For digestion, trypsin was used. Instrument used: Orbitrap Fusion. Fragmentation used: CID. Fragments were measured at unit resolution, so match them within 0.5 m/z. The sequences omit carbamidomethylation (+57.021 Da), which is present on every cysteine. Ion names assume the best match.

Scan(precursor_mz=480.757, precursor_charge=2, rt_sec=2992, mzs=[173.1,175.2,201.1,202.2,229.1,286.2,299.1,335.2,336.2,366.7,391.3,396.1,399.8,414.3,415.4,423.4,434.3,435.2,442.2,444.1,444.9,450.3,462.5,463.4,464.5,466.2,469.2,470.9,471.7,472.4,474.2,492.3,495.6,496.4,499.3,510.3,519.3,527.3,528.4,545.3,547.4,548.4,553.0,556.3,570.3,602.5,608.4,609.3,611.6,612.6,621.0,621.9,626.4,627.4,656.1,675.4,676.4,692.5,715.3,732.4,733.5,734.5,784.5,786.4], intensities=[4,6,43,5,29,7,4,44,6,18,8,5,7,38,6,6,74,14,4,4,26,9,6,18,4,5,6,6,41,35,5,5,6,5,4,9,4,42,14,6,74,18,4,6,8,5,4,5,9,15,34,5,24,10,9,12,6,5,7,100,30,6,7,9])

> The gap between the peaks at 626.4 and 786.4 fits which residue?
They sit 160.0 apart, and that matches cysteine (C) with carbamidomethylation (residue mass 160.0).

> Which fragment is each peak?
175.2 (y(1) +R), 335.2 (y(2) +C), 434.3 (y(3) +V), 547.4 (y(4) +L), 675.4 (y(5) +Q), 732.4 (y(6) +G), 366.7 (y(6)(2+)), 229.1 (b(2) +DL), 286.2 (b(3) +G), 414.3 (b(4) +Q), 527.3 (b(5) +L), 626.4 (b(6) +V), 786.4 (b(7) +C), 715.3 (y(6)-17), 510.3 (b(5)-17), 608.4 (b(6)-18), 609.3 (b(6)-17), 201.1 (a(2)), 499.3 (a(5)), 471.7 (prec-18(2+)), 415.4 (b(4) iso1), 435.2 (y(3) iso1), 528.4 (b(5) iso1), 548.4 (y(4) iso1), 627.4 (b(6) iso1), 676.4 (y(5) iso1), 733.5 (y(6) iso1)

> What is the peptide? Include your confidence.
DLGQLVCR (confidence 99%)

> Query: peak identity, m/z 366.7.
m/z 366.7 corresponds to y(6)(2+), i.e. the last 6 residues (GQLVCR), charge 2+.